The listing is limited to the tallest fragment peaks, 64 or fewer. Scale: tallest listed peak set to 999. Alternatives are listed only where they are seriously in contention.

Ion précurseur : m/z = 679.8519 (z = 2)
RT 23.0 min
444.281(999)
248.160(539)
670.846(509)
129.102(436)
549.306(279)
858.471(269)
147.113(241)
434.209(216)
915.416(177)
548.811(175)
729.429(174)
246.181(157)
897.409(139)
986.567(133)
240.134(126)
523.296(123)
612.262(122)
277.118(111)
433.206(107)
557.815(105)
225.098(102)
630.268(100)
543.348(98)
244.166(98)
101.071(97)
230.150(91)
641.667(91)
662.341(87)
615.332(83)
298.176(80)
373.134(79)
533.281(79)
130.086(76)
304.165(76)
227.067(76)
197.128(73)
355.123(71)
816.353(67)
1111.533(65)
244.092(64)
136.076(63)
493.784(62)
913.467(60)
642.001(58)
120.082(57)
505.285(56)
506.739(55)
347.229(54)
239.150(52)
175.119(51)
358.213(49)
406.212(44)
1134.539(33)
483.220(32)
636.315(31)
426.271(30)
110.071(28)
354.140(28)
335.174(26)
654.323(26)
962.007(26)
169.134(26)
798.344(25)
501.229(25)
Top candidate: EDQKEWVPVTK
ID confidence: confident
Formula: C61H95N15O20; Monoisotopic mass: 1357.6878 Da; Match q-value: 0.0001; Protein: Small ribosomal subunit protein uS5 (PSYICH_LOCUS2080, A0A9P0G709); Taxon: Psylliodes chrysocephalus; Observed mass: 1357.689 Da; Order taken from the database: none
Fragment assignments:
147.11 y1
248.16 y2
347.23 y3
444.28 y4
543.35 y5
729.43 y6
858.47 y7
986.57 y8
493.78 y8++
557.82 y9++
615.33 y10++
373.13 b3
501.23 b4
630.27 b5
816.35 b6
915.42 b7
506.74 b8++
1111.53 b9
129.10 y1-H2O
130.09 y1-NH3
230.15 y2-H2O
426.27 y4-H2O
548.81 y9-H2O++
549.31 y9-NH3++
227.07 b2-H2O
355.12 b3-H2O
483.22 b4-H2O
612.26 b5-H2O
798.34 b6-H2O
897.41 b7-H2O
670.85 p-H2O++
169.13 int. VP-CO
197.13 int. VP
244.09 int. DQ
298.18 int. PVT
101.07 imm. Q

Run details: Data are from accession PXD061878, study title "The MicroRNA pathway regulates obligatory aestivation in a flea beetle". The sample analysed here came from Psylliodes chrysocephalus. Conditions of this sample: material: whole body, adult females (pool of 4). Protease used: trypsin. Spectra were acquired by HCD fragmentation; the instrument was Q Exactive.